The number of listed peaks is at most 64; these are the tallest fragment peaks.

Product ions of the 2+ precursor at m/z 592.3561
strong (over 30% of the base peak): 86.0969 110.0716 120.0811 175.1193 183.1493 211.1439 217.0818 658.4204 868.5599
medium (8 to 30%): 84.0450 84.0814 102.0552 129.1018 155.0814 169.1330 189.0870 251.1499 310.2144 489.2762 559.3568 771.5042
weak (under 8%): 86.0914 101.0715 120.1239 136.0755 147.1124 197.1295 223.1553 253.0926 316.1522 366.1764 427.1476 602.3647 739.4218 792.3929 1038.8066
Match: SEVPIVIVTAR, secure, 99%
Elemental formula: C53H94N14O16
Backbone bonds with an ion: 6 of 10
Precursor neutral mass: 1182.698 Da
Annotated peaks: 84.0450 [imm. E-H2O], 86.0969 [imm. L/I], 102.0552 [imm. E], 169.1330 [internal VP-CO], 175.1193 [y1], 183.1493 [internal PI-CO], 189.0870 [a2], 197.1295 [internal VP], 211.1439 [internal PI], 217.0818 [b2], 310.2144 [internal VPI], 316.1522 [b3], 559.3568 [y5], 658.4204 [y6], 771.5042 [y7], 868.5599 [y8]

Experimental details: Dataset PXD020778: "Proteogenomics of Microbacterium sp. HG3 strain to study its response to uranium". The sample was taken from Microbacterium sp. The sample: strain: HG3. Proteolysis was carried out with trypsin. Acquisition instrument: Q Exactive HF.